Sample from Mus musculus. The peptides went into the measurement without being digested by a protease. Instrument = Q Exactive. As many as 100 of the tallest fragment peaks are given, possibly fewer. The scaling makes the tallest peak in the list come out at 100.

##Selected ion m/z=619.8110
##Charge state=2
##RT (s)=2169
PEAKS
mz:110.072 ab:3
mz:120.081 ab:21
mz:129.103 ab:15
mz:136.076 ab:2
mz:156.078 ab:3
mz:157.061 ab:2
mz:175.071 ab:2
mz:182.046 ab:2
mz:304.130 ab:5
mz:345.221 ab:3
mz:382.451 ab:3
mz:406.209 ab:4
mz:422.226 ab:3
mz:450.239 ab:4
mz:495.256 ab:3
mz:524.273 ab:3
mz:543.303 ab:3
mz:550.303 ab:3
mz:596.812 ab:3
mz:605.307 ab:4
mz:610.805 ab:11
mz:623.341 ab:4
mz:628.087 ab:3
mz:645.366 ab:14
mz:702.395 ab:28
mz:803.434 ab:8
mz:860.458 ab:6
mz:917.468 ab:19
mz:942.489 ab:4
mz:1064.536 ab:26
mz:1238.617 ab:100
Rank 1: SSFGGTGGGSVRIG
Posterior probability: 99%
Runners-up: none in contention
PTMs: none; Calculated mass: 1237.6051 Da; Error: +1.9 ppm; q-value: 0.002
Fragment ions: imm F (120.081); b2-H2O (157.061); b2 (175.071); b3-H2O (304.130); y3 (345.221); y10-NH3²⁺ (422.226); y11-H2O²⁺ (450.239); y12-NH3²⁺ (524.273); precursor-H2O²⁺ (610.805); y7 (645.366); y8 (702.395); y9 (803.434); y10 (860.458); y11 (917.468); y12 (1064.536)